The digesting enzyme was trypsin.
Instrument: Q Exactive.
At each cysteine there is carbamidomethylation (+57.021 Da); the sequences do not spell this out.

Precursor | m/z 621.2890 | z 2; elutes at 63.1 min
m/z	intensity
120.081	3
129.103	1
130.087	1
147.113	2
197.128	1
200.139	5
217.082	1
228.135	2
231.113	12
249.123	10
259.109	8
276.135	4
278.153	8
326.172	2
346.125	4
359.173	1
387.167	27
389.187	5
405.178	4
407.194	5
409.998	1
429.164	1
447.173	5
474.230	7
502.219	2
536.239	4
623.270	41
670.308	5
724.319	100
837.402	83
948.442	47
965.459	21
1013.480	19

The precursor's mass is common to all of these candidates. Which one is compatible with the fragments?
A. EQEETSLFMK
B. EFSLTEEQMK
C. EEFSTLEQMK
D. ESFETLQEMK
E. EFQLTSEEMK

The answer is E.

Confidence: 0.99
Fragment assignments: 147.113: y1+; 278.153: y2+; 407.194: y3+; 536.239: y4+; 623.270: y5+; 724.319: y6+; 837.402: y7+; 965.459: y8+; 405.178: b3+; 129.103: y1-H2O+; 130.087: y1-NH3+; 389.187: y3-H2O+; 948.442: y8-NH3+; 474.230: y8-H2O++; 259.109: b2-H2O+; 387.167: b3-H2O+; 249.123: a2+; 217.082: int SE; 276.135: int FQ; 346.125: int SEE; 447.173: int TSEE; 120.081: immonium F